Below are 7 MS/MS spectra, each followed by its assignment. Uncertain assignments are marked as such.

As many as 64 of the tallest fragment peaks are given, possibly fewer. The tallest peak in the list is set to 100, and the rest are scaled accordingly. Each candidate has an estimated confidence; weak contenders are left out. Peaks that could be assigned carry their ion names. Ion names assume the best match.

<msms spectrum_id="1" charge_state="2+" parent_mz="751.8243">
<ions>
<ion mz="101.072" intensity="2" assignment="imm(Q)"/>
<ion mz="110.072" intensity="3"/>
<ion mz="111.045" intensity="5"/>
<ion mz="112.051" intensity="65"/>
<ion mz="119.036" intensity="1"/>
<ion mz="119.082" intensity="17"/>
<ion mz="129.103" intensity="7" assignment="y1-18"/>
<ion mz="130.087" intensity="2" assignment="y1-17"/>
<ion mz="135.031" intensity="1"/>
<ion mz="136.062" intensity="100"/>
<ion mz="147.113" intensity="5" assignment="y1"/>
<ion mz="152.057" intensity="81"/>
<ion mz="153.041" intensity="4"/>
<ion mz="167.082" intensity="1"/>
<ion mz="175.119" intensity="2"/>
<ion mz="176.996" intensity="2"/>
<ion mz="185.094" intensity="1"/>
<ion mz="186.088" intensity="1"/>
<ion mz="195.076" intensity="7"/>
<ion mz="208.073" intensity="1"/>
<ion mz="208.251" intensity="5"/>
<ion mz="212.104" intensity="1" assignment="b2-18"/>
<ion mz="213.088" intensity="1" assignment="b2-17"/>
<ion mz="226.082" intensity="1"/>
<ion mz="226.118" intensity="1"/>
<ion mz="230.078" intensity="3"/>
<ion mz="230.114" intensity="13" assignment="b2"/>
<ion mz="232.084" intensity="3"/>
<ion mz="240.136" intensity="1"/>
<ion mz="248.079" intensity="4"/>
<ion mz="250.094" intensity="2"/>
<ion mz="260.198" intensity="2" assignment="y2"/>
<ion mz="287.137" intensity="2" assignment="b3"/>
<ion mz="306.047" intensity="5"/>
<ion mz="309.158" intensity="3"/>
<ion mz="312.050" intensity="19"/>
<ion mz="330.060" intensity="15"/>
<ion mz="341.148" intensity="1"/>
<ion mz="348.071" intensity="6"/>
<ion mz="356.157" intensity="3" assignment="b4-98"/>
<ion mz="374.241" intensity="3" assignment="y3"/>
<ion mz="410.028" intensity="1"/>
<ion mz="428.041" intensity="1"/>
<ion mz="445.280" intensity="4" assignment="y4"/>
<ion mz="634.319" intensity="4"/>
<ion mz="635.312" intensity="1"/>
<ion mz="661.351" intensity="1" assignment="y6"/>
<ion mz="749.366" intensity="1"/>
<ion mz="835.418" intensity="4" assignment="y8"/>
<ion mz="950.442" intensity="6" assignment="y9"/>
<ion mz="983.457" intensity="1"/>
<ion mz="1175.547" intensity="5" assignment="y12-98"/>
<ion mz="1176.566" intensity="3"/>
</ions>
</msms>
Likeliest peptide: TQGS[Phospho]VDSSTDANLK
Probability: 90%
Calculated mass: 1501.6297 Da
Matched intensity: 14%
Cleavages seen: 9 of 13
Source protein: Cell polarity protein (NCU00622, Q7SI30)
Protein positions: 646-659

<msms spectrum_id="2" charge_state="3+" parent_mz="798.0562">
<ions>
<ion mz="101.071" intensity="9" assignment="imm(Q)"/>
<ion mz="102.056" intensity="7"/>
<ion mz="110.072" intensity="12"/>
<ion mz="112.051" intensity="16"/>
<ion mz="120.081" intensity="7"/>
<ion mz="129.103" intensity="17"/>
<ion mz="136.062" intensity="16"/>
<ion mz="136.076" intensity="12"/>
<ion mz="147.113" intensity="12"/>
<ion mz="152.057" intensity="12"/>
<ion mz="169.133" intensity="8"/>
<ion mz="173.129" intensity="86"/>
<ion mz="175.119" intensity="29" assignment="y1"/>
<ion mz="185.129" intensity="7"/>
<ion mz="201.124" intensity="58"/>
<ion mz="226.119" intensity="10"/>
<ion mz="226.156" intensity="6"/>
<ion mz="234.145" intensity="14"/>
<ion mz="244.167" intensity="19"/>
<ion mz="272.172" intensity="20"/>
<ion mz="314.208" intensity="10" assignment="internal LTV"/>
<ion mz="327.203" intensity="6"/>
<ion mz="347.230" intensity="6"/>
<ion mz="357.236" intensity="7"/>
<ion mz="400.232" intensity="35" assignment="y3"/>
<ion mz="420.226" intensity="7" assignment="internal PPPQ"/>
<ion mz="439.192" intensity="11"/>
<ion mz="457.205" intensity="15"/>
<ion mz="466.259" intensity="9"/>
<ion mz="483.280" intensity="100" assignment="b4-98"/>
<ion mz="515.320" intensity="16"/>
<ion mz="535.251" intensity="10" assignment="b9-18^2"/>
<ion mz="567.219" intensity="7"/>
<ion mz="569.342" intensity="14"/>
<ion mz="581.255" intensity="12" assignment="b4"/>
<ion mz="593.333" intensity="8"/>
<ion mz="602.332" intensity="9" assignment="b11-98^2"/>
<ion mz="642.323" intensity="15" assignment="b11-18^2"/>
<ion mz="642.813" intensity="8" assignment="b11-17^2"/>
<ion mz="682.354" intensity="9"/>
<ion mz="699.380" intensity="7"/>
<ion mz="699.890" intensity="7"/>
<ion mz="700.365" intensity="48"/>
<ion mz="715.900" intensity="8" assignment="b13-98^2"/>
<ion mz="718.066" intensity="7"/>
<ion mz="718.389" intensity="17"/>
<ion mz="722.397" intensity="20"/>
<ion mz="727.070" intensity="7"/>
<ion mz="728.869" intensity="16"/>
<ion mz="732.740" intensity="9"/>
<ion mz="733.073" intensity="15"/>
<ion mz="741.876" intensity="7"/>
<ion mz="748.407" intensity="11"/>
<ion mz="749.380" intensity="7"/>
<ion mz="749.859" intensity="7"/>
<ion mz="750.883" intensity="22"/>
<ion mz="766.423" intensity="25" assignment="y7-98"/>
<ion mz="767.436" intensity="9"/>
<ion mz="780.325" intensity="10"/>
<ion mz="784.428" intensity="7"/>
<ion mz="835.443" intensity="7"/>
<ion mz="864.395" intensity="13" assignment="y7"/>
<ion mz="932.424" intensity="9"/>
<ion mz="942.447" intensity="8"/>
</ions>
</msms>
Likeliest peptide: SRRT[Phospho]PPPQSLTVQPVTS[Phospho]PQR
Probability: 45%
Not ruled out: S[Phospho]RRTPPPQSLTVQPVTS[Phospho]PQR [35%]
The doubt is over which residue is modified.

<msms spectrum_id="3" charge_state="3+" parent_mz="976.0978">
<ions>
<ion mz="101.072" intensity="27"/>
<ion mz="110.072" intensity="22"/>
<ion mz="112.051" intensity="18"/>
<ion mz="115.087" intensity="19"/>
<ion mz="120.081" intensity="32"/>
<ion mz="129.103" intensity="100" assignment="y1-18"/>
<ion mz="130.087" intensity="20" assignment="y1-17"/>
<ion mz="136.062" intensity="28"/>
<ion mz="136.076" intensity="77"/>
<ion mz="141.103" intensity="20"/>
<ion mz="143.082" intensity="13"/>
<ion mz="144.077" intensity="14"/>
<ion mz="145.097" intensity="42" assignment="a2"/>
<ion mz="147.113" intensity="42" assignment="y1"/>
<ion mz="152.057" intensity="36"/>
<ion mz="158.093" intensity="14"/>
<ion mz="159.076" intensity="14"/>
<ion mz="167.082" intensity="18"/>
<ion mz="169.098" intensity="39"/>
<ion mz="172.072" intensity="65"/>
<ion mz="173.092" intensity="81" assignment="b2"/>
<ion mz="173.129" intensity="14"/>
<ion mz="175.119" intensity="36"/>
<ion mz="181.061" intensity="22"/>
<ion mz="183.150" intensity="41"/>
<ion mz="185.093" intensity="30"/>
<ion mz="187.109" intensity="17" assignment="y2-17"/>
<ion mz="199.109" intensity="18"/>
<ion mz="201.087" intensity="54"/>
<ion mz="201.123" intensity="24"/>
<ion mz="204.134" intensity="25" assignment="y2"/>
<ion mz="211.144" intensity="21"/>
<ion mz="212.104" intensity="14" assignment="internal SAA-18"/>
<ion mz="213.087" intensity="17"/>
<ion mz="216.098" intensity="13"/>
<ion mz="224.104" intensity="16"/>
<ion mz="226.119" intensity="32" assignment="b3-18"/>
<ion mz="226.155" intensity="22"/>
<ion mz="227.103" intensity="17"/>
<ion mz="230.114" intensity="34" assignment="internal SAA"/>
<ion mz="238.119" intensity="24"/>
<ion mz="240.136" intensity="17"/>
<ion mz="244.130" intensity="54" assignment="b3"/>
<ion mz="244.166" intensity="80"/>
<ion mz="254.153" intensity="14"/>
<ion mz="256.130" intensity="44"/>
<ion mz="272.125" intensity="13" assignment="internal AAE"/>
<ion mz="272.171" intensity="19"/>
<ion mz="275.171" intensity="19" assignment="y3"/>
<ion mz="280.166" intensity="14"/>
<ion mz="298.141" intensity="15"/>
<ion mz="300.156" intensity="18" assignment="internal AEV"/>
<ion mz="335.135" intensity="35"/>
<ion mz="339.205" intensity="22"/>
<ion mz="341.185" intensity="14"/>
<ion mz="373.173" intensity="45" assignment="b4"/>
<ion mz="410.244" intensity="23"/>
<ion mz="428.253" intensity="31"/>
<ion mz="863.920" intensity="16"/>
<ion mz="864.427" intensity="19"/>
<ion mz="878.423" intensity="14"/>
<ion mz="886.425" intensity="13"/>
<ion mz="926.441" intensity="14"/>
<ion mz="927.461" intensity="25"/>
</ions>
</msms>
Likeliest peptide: TAAEVADSAALLDEGT[Phospho]PEDRVSDEEAGK
Probability: 30%
Not ruled out: TAAEVADSAALLDEGTPEDRVS[Phospho]DEEAGK [25%]
The doubt is over which residue is modified.

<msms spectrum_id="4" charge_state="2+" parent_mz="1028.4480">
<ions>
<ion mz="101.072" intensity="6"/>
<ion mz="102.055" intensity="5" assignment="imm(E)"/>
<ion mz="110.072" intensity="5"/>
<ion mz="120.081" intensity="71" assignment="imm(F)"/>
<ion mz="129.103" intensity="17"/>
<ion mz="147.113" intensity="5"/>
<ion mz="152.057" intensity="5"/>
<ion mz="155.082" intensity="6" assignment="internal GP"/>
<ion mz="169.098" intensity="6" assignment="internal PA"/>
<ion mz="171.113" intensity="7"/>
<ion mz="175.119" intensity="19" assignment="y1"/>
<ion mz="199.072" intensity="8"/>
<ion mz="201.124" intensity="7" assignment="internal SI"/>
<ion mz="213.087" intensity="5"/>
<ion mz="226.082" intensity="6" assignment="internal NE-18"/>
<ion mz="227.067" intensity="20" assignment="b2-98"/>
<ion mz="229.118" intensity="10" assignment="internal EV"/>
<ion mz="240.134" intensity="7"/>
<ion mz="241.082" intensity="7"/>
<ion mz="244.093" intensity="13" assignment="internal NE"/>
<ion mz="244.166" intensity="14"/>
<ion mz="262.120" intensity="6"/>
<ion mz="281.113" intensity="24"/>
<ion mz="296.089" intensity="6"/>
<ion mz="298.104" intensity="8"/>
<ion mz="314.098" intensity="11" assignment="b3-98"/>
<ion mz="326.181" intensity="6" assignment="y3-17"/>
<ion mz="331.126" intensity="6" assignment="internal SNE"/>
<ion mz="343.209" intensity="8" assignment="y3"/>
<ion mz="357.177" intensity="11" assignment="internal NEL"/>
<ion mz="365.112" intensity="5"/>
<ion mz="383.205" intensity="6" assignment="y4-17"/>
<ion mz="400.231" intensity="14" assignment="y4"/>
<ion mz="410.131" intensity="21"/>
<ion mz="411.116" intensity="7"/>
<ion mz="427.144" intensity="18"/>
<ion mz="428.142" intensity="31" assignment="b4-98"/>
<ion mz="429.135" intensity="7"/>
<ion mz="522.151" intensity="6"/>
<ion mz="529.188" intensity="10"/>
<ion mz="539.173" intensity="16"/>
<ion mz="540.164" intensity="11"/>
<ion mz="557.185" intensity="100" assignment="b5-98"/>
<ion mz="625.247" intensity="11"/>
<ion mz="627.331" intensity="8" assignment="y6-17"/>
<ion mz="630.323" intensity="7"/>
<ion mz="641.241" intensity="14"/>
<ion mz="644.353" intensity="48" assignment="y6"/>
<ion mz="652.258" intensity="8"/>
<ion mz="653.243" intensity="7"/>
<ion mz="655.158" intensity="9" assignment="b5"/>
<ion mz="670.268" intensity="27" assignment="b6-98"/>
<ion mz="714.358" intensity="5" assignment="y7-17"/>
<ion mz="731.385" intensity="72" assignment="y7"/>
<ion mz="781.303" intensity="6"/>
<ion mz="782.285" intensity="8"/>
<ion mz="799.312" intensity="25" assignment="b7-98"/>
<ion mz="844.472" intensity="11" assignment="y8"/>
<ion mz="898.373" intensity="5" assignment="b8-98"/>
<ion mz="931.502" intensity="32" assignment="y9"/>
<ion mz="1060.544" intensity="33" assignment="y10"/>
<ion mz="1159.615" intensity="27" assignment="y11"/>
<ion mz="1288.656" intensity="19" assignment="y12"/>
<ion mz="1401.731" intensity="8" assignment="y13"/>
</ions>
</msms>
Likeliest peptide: [Acetyl]-S[Phospho]DSNELEVESISPFGPAR
Probability: 70%
Not ruled out: [Acetyl]-SDS[Phospho]NELEVESISPFGPAR [25%]
The doubt is over which residue is modified.
Source protein: Phosphoketolase (NCU06123, Q7S5G5)
Protein positions: 2-19

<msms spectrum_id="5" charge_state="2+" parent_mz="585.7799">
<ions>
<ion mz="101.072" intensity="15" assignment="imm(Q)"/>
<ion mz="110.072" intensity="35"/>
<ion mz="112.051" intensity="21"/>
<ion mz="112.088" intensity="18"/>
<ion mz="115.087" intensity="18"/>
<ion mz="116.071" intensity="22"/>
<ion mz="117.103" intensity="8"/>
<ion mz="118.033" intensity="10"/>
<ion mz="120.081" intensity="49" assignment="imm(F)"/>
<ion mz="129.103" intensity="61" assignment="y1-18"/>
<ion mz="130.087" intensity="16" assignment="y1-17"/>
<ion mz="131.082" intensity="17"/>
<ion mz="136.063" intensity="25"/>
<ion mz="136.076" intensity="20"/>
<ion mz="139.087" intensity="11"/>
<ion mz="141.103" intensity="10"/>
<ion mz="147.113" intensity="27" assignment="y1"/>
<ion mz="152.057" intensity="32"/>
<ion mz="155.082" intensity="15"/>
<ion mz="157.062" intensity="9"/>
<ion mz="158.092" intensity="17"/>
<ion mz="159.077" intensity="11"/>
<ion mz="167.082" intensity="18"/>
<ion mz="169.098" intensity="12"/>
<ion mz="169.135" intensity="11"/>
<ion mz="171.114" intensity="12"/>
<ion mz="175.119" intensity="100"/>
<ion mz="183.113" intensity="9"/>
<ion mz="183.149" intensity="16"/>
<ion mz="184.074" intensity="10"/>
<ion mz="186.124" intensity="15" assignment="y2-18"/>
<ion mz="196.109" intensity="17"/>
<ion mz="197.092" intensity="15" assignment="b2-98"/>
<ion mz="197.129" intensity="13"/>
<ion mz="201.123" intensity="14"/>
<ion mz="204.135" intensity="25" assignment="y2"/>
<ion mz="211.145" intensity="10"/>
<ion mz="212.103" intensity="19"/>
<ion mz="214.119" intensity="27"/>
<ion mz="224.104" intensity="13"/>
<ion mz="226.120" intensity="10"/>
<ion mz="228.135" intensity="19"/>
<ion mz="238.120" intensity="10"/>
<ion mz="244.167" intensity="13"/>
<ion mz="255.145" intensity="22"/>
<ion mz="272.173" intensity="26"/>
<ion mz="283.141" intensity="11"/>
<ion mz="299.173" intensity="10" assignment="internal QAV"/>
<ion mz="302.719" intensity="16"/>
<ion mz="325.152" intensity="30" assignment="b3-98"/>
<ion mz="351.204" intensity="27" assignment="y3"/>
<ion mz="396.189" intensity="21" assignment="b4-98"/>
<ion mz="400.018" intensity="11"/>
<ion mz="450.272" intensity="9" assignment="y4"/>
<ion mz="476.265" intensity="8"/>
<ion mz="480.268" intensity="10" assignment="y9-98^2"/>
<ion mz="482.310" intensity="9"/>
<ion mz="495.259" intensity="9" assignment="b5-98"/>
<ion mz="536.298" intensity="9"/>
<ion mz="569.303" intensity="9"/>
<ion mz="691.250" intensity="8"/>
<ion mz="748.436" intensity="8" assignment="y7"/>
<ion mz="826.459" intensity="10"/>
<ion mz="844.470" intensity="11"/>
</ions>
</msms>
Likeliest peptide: [Acetyl]-AT[Phospho]QAVQVFGK
Probability: 99%
Calculated mass: 1169.5482 Da
Matched intensity: 30%
Cleavages seen: 5 of 9
Source protein: Small ribosomal subunit protein uS9 (rps-16, Q7SFJ9)
Protein positions: 2-11

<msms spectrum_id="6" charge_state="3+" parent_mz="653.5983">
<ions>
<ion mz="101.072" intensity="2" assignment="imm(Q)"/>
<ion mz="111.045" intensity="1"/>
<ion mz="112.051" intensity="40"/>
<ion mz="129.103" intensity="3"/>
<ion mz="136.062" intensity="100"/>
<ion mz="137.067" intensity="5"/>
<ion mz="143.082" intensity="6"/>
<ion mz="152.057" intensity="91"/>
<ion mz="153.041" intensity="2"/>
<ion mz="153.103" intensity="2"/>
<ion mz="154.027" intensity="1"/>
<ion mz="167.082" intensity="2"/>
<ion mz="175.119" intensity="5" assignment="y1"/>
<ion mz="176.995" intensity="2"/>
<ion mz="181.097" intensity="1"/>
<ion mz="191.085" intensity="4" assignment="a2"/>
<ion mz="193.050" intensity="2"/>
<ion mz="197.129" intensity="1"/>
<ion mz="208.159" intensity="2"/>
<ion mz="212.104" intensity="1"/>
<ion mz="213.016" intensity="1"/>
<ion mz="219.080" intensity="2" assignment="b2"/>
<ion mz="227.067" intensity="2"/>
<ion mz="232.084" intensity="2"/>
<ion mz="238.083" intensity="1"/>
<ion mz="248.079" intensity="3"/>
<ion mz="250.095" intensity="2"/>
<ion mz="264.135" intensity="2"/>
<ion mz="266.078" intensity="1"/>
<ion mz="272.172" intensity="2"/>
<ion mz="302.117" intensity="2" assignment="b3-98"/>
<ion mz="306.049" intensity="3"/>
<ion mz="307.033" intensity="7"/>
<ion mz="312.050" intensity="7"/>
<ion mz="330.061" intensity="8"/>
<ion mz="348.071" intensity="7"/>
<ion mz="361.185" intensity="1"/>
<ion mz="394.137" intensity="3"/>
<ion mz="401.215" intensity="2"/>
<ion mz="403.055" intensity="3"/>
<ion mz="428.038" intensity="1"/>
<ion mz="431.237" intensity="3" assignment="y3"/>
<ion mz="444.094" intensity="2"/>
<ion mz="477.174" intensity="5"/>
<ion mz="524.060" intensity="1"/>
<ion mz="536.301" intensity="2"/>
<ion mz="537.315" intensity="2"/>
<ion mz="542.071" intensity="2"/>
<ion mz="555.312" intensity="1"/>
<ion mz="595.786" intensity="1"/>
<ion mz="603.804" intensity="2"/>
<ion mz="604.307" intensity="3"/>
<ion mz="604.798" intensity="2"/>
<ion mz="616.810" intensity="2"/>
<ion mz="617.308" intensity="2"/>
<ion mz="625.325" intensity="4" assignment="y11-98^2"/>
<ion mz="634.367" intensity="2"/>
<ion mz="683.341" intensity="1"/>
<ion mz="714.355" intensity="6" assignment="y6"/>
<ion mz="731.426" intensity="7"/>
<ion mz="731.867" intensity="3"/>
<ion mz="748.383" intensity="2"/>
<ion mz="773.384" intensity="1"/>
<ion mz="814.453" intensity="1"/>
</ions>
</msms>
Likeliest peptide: SMT[Phospho]PDQRPAT[Phospho]PADQQR
Probability: 85%
Calculated mass: 1957.7755 Da
Matched intensity: 7%
Cleavages seen: 4 of 15
Source protein: CCCH zinc finger and SMR domain-containing protein (NCU07418, Q7S1F5)
Protein positions: 265-280

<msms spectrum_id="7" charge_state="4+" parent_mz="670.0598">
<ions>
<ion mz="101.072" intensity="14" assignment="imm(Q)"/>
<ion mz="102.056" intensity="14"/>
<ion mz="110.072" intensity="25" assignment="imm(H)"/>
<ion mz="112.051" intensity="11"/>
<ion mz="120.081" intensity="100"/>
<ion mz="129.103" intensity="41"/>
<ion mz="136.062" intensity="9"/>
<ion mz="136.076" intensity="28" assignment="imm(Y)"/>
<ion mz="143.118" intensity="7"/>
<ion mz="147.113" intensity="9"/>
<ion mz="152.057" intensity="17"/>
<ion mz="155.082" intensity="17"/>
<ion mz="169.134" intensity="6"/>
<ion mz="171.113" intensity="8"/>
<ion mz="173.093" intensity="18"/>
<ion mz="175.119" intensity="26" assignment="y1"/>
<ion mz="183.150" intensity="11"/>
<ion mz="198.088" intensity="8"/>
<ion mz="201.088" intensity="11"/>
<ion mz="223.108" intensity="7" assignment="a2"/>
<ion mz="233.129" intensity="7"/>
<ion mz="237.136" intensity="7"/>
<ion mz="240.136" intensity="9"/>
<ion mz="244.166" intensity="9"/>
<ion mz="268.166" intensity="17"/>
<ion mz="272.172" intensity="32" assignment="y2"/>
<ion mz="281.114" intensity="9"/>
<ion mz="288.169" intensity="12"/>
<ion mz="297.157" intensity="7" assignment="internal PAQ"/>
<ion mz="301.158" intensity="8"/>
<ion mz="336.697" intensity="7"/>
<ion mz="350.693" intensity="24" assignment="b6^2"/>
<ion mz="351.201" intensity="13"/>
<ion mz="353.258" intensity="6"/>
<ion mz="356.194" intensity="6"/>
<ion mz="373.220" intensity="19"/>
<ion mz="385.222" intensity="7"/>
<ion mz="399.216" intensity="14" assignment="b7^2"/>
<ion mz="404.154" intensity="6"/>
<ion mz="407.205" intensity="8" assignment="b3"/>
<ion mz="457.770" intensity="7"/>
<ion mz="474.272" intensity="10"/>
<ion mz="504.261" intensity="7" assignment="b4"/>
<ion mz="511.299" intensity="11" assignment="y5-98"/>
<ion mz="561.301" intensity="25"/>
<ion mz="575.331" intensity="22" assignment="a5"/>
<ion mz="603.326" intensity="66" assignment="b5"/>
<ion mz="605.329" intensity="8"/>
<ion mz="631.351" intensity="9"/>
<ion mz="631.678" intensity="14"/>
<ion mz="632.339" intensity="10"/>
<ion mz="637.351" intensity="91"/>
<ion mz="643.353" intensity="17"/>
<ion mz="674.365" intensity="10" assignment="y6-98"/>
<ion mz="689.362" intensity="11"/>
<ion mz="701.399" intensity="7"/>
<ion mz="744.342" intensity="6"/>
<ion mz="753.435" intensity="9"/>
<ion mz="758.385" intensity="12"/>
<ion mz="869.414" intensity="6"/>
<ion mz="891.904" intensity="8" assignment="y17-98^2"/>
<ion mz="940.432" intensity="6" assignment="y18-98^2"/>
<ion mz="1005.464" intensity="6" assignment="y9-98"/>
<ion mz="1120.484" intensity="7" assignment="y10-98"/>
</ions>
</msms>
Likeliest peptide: SYRPVPPPAQSAAHDTDDYGIS[Phospho]PR
Probability: 90%
Calculated mass: 2676.1970 Da
Matched intensity: 33%
Cleavages seen: 7 of 23
Source protein: Actin cytoskeleton-regulatory complex protein SLA1 (NCU02978, V5IRG8)
Protein positions: 240-263

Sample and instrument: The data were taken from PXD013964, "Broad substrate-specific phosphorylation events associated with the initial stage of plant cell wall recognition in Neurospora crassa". Sample species: Neurospora crassa. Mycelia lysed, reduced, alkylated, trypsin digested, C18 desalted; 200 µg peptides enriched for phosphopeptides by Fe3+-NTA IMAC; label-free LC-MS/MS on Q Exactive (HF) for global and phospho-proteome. The digestion used trypsin.